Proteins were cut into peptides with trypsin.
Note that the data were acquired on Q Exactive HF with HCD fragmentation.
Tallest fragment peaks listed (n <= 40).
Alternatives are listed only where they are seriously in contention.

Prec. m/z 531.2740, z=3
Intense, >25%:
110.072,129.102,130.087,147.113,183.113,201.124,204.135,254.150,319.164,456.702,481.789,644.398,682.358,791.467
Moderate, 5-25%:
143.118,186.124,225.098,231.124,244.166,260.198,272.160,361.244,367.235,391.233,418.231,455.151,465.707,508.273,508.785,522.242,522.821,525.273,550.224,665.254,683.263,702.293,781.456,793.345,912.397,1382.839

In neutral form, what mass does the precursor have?
1590.800 Da, from (m/z − 1.00728) × 3.

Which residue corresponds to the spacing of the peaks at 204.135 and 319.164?
The step is 115.029; aspartate (D) has residue mass 115.027 and matches it.

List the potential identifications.
* EVSHDDKHIIVDGK (99%)

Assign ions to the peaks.
y1 (147.113); y2 (204.135); y3 (319.164); y4 (418.231); y6 (644.398); y7 (781.456); y7 2+ (391.233); y12 2+ (682.358); b6 (683.263); y1-H2O (129.102); y1-NH3 (130.087); y2-H2O (186.124); b5-H2O (550.224); b6-H2O (665.254); b7-H2O (793.345); b8-H2O 2+ (465.707); a2 (201.124); precursor-H2O 3+ (525.273); internal SH (225.098); internal SHDD (455.151); imm(H) (110.072)

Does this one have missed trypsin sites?
1 missed, following K7.

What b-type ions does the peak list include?
b6.

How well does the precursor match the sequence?
m/z (calc) = 531.2740; error = 0.0 ppm.